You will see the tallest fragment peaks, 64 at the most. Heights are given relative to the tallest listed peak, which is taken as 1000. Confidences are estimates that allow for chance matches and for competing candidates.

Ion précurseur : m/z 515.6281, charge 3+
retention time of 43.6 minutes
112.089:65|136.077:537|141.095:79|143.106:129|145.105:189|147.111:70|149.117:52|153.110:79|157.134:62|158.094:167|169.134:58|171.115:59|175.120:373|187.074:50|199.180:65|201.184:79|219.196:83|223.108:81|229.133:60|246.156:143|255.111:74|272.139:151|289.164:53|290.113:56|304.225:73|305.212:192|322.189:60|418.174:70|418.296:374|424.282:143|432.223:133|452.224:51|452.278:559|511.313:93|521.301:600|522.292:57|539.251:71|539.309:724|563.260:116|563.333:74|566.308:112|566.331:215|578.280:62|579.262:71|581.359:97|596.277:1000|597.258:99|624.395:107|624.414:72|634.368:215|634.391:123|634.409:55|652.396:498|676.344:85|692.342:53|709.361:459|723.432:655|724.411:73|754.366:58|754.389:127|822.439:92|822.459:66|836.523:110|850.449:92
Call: (itraq8)-FSIAILGSYNR
Certainty: 99%
Mods: an iTRAQ 8-plex tag on the N-terminus
Molecular formula: C64[13C]7H113N18[15N]O19
Explained intensity: 64%
Cleavages seen: 10 of 10
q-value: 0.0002
Organism: Felis catus
Explained peaks: 596.277: y5; 539.309: b2; 723.432: b4; 521.301: b2-H2O; 452.278: b1; 136.077: imm. Y; 652.396: b3; 709.361: y6; 175.120: y1; 305.212: tag ion; 158.094: y1-NH3; 272.139: y2-NH3; 424.282: a1; 634.391: b3-H2O; 836.523: b5; 624.395: a3; 511.313: a2; 822.439: y7; 579.262: y5-NH3; 539.251: y4; 289.164: y2; 692.342: y6-NH3; 452.224: y3

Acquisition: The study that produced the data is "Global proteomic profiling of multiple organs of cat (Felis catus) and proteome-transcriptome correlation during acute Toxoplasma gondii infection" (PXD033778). The sample originates from Felis catus. Experimental condition: time: 7 days post-infection. The peptides result from digestion with trypsin. Mass spectrometer: TripleTOF 5600.